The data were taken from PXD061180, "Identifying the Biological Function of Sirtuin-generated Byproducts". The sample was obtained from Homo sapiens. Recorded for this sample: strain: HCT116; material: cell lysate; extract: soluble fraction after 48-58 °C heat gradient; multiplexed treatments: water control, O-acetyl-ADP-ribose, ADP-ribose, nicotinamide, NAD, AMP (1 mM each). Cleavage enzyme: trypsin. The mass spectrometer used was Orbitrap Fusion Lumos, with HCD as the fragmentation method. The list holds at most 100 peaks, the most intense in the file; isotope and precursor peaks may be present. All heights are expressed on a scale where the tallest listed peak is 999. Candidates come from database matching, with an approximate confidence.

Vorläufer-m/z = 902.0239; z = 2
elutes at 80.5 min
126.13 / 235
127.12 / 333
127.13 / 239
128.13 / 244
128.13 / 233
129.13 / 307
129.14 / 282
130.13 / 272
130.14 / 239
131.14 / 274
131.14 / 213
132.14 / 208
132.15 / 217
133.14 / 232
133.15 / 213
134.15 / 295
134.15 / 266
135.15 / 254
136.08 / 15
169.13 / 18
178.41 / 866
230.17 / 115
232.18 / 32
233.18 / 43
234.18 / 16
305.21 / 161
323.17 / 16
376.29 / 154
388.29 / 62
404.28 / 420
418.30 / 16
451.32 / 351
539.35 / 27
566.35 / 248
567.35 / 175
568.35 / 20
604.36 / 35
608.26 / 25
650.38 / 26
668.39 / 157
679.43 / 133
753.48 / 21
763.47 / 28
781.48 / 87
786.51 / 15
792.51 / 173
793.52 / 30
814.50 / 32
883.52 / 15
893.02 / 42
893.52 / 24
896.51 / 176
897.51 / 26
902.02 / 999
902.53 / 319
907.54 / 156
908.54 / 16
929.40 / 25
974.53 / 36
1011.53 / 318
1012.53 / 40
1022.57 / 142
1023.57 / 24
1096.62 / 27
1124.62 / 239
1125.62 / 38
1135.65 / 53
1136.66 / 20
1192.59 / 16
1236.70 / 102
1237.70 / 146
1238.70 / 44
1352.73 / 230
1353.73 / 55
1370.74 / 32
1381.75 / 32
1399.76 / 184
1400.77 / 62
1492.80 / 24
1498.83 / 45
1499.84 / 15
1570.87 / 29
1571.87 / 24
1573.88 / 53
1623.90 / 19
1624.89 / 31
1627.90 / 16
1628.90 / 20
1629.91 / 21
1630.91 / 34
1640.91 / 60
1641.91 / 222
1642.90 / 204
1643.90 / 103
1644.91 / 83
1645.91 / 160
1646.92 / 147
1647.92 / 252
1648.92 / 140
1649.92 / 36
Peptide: [+304.2071]-VYTIDDLIDK[+304.2071]
Confidence: near certain, 99%
Chemical formula: C70[13C]14H137N13[15N]4O25; Monoisotopic mass: 1802.0323 Da; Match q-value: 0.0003; Protein: Palmitoyl-protein thioesterase ABHD10, mitochondrial (ABHD10, Q9NUJ1); Taxon: Homo sapiens
Interpreted peaks:
reporter ion	126.13
reporter ion	127.12
reporter ion	127.13
reporter ion	128.13
reporter ion	128.13
reporter ion	129.13
reporter ion	129.14
reporter ion	130.13
reporter ion	130.14
reporter ion	131.14
reporter ion	131.14
reporter ion	132.14
reporter ion	132.15
reporter ion	133.14
reporter ion	133.15
reporter ion	134.15
reporter ion	134.15
reporter ion	135.15
immonium Y	136.08
tag ion	305.21
a1	376.29
b1	404.28
y1	451.32
a2	539.35
y2	566.35
y2 isotope	567.35
y2 2nd isotope	568.35
b3-H2O	650.38
b3	668.39
y3	679.43
a4	753.48
b4-H2O	763.47
b4	781.48
y4	792.51
y4 isotope	793.52
precursor-H2O++	893.02
precursor-H2O++ isotope	893.52
b5	896.51
b5 isotope	897.51
precursor++	902.02
precursor++ isotope	902.53
y5	907.54
y5 isotope	908.54
b6	1011.53
b6 isotope	1012.53
y6	1022.57
y6 isotope	1023.57
a7	1096.62
b7	1124.62
b7 isotope	1125.62
y7	1135.65
y7 isotope	1136.66
y8	1236.70
b8	1237.70
b8 isotope	1238.70
b9	1352.73
b9 isotope	1353.73
y9-H2O	1381.75
y9	1399.76
y9 isotope	1400.77